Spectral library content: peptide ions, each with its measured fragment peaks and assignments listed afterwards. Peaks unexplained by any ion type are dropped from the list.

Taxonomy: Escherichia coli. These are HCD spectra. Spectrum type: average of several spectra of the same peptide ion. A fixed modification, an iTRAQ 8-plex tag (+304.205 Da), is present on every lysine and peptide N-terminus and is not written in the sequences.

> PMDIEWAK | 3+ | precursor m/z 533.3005
102.056   15% <imm. E>
159.092   100% <imm. W>
201.124   7% <int. DI-CO>
229.119   2% <int. DI>
305.211   16% <tag ion>
346.207   8% <y3-NH3++>
451.317   44% <y1>
522.354   35% <y2>
648.333   58% <b3>
708.435   10% <y3>
761.418   10% <b4>
862.468   3% <a5>
890.459   20% <b5>
Reliability: 0.99

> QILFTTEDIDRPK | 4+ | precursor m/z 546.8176
101.072   16% <imm. Q>
102.055   17% <imm. E>
305.211   29% <tag ion>
352.738   12% <y3++>
433.270   100% <b1>
434.268   13% <b1 M+1>
451.318   24% <y1>
466.791   13% <y5++>
518.362   17% <a2>
524.313   14% <y6++>
588.824   12% <y7++>
639.355   18% <y8++>
639.847   9% <y8++ M+1>
659.445   15% <b3>
689.881   19% <y9++>
763.403   10% <y10++>
Reliability: 0.99